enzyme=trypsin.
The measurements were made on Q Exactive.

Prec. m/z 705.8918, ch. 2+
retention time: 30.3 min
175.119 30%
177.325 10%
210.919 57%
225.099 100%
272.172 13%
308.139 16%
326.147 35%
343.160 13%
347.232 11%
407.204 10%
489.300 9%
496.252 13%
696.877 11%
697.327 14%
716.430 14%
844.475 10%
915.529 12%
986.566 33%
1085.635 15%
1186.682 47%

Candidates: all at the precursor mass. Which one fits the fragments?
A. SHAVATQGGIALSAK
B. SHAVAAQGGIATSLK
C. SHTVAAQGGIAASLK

It's C: SHTVAAQGGIAASLK. The matched b and y ions number 5 for A, 3 for B and 10 for C.

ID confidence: 99%
Annotation: y3 at 347.232, y5 at 489.300, y8 at 716.430, y10 at 915.529, y11 at 986.566, y12 at 1085.635, y13 at 1186.682, b2 at 225.099, b3 at 326.147, b5 at 496.252, b3-H2O at 308.139, b4-H2O at 407.204